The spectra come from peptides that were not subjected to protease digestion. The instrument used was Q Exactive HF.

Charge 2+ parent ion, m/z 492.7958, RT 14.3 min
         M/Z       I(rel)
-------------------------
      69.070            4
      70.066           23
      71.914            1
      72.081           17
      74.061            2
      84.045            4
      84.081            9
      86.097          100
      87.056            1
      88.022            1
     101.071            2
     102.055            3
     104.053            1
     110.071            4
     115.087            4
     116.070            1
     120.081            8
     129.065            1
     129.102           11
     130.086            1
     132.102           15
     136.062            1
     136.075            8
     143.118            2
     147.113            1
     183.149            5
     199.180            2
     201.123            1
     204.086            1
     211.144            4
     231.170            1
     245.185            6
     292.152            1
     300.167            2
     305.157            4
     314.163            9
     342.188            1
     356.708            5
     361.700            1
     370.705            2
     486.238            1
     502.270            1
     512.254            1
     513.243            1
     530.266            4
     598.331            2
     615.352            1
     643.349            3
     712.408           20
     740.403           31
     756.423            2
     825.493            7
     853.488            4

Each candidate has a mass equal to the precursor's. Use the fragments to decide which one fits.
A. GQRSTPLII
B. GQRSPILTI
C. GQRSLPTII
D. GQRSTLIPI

Candidate A: GQRSTPLII. Ion matches (b and y): 8 for A, 3 for B, 6 for C and 6 for D.

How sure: 95%
Fragment assignments: 70.066 is immonium P; 74.061 is immonium T; 84.045 is immonium Q-NH3; 86.097 is immonium L/I; 101.071 is immonium Q; 132.102 is y(1); 183.149 is int(PL-CO); 211.144 is int(PL); 245.185 is y(2); 305.157 is b(6)-H2O^2+; 314.163 is b(6)^2+; 342.188 is b(3); 361.700 is b(7)-H2O^2+; 370.705 is b(7)^2+; 502.270 is a(5); 512.254 is b(5)-H2O; 513.243 is b(5)-NH3; 530.266 is b(5); 712.408 is a(7); 740.403 is b(7); 825.493 is a(8); 853.488 is b(8)